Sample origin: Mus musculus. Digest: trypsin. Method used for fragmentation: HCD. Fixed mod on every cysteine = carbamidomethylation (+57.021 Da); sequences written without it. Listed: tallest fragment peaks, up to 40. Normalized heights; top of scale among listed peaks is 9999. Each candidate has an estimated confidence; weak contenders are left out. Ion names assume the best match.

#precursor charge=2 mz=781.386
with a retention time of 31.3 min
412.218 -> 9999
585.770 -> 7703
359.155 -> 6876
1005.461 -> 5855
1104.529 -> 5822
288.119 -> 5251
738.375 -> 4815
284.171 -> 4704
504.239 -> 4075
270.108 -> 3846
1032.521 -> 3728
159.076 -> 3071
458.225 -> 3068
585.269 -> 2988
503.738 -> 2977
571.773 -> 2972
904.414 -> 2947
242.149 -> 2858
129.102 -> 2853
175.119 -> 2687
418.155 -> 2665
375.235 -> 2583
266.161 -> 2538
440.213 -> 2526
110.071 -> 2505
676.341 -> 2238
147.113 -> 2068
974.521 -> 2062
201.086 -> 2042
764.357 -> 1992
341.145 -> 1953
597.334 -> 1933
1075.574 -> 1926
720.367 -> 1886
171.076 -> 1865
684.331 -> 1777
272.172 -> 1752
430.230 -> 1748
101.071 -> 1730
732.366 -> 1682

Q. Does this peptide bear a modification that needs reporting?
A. No reportable modification.

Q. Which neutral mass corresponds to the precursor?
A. 1560.757 Da, calculated as (m/z − 1.00728) × 2.

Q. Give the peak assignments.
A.
| m/z | ion |
|---|---|
| 110.071 | immonium H |
| 129.102 | y1-H2O+ |
| 147.113 | y1+ |
| 159.076 | b2+ |
| 266.161 | y2-H2O+ |
| 270.108 | b3-H2O+ |
| 284.171 | y2+ |
| 288.119 | b3+ |
| 341.145 | b4-H2O+ |
| 359.155 | b4+ |
| 430.230 | a5+ |
| 440.213 | b5-H2O+ |
| 458.225 | b5+ |
| 732.366 | y6+ |
| 904.414 | y8+ |
| 1005.461 | y9+ |
| 1104.529 | y10+ |

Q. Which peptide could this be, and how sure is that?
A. ASEAVVTGDYDAVHK
How sure: 90%

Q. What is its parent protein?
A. Myomesin-3 (Myom3, A2ABU4), residues 462 to 476.

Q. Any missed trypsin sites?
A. The peptide contains none.

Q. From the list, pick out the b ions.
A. b2, b3, b4 and b5.

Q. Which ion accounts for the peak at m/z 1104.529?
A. m/z 1104.529 is y10+: the last 10 residues (VTGDYDAVHK), charge 1+.